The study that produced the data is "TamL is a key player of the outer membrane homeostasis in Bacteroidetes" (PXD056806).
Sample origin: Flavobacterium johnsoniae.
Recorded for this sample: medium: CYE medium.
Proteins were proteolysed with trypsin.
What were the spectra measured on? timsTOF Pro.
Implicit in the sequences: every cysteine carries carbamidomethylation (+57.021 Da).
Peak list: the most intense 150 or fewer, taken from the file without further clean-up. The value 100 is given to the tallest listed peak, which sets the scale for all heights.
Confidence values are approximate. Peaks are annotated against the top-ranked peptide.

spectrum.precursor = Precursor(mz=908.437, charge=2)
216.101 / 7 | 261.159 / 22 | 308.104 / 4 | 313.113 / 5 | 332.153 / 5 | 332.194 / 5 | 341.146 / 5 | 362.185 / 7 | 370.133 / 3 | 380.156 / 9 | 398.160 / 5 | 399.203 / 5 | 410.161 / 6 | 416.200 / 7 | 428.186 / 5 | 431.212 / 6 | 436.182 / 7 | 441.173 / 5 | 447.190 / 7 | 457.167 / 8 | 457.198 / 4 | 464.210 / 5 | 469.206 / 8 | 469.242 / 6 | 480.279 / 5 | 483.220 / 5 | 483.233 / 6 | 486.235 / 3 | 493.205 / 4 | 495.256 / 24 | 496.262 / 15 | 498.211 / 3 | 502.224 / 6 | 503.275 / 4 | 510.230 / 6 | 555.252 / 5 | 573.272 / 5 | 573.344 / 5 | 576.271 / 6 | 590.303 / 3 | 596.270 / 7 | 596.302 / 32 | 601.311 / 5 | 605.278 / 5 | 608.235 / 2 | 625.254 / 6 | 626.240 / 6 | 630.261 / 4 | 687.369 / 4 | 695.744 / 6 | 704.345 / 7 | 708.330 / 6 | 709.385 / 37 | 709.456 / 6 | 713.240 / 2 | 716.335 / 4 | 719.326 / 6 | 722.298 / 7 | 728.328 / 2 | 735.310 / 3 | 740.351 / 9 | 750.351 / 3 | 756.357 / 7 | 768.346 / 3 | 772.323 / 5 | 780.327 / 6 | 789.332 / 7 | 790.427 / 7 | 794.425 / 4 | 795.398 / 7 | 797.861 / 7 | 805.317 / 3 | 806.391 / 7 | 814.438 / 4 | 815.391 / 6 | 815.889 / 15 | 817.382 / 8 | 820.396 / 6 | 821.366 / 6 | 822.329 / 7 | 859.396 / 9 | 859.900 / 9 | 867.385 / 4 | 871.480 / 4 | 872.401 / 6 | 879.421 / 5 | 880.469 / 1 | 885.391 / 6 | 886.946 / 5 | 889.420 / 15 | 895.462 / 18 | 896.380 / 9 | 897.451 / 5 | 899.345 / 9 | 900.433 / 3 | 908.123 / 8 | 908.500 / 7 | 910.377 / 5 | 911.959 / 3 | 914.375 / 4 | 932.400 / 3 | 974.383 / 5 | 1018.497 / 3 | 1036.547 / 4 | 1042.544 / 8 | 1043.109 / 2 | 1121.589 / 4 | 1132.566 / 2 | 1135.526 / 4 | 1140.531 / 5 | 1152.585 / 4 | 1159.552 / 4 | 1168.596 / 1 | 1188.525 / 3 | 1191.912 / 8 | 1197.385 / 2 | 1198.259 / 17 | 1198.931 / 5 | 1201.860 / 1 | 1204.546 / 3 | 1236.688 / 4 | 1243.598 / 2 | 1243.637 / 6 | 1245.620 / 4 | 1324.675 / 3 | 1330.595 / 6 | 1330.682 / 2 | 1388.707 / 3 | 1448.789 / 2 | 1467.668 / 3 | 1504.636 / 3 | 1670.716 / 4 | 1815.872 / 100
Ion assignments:
261.159 y3
332.194 y4
495.256 y5
596.302 y6
709.385 y7
895.462 y8
1042.544 y9
1243.598 y11
815.391 y16++
486.235 b6
573.272 b7
806.391 y16-H2O++
341.146 b4-NH3
398.160 b5-NH3
469.206 b6-NH3
555.252 b7-H2O
1467.668 b14-NH3
1815.872 precursor
216.101 internal-GAS
436.182 internal-SSNF
496.262 y5 13C
Interpretation: VSNGGASSNFWLTYAGGK [very high]
Mods: none | Elemental formula: C81H118N22O26 | Calculated mass: 1814.8588 Da | Matched intensity: 35% | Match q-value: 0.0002 | Protein: Multicopper oxidase, type 3 (Fjoh_3078, A5FFC4) | Location: 359-376 | Neutral mass: 1814.859 Da | Order not fixed by the main ion series: V1-S2, N3-A6, S8-N9, G16-K18